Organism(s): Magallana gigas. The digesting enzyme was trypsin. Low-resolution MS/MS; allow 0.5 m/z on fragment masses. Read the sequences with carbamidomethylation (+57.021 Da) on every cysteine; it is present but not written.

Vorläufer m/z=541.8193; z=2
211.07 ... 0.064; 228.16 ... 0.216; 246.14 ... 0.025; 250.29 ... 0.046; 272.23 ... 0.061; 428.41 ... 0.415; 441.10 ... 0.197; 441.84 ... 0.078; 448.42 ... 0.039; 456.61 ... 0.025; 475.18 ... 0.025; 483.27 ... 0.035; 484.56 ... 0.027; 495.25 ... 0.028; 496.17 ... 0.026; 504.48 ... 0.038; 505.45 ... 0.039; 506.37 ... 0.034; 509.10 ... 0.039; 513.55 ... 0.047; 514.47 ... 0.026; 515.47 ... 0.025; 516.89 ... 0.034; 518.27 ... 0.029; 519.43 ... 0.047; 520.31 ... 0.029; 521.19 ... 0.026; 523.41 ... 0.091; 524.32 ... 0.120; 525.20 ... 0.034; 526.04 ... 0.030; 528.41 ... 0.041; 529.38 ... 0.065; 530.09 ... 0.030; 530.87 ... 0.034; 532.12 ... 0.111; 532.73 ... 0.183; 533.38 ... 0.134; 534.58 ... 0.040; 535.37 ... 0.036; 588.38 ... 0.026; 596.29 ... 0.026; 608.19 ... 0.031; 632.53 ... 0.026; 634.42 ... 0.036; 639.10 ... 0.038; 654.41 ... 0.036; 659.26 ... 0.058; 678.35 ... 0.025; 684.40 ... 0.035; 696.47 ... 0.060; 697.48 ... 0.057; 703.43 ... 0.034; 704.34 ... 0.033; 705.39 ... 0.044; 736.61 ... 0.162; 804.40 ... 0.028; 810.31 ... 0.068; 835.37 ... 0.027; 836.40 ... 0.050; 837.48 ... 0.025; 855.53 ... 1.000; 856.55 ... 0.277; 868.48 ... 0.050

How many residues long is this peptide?
10 residues long.

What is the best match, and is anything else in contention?
- VQPVALQATR: 98%

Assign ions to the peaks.
| m/z | ion |
|---|---|
| 211.07 | b2-NH3+ |
| 228.16 | b2+ |
| 428.41 | y8++ |
| 475.18 | y4+ |
| 495.25 | b5+ |
| 532.73 | parent-H2O++ |
| 588.38 | y5+ |
| 736.61 | b7+ |
| 855.53 | y8+ |
| 856.55 | y8+ isotope |

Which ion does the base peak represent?
The peak at m/z 855.53 is assigned to y8+, which represents the last 8 residues (PVALQATR), charge 1+.

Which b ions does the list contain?
b2, b5 and b7.

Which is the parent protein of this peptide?
Centromere protein J (CGI_10028831, K1RMM6), residues 109 to 118; the same sequence is also encoded elsewhere (other genes: 1).